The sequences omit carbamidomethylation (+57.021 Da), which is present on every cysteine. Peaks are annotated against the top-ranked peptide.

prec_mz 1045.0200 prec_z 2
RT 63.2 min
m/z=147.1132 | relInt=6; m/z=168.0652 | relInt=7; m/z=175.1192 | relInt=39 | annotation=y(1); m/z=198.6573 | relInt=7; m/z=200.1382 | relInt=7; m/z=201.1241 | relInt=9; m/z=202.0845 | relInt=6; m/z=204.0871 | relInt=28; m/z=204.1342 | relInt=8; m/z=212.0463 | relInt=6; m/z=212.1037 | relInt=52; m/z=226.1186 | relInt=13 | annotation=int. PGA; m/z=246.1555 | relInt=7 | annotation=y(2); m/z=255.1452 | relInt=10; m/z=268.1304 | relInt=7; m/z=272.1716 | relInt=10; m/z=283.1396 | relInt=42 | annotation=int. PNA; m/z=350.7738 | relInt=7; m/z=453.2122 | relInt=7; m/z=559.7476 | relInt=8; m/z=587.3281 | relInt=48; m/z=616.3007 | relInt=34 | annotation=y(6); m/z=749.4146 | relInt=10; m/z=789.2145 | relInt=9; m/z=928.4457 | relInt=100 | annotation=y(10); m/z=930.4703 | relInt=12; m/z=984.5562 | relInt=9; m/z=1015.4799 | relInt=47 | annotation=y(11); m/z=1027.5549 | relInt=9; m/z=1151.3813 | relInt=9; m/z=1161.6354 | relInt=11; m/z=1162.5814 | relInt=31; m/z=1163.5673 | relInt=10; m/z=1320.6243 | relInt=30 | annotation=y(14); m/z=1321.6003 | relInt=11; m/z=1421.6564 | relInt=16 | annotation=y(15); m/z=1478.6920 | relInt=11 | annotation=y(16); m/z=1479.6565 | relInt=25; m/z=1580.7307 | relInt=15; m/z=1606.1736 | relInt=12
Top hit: LIPNATGTGTFSPGASPGSEAR picked at isotope +1 (moderate, 80%); or LIPN[Deamidated]ATGTGTFSPGASPGSEAR (very low, 10%)
Source protein: Serine/threonine-protein kinase N1 (PKN1, Q16512) | Residues: 522-543

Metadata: The biological material was derived from Homo sapiens. Recorded for this sample: material: lymph node metastasis tissue; clinical group: metastatic melanoma; extract: tryptic peptides, SCX fractionated; method: nano-LC C18, Q Exactive top10 DDA; fraction: SCX fraction 40 mM KCl. Enzymatic digestion was performed using trypsin. Precursors were fragmented using HCD.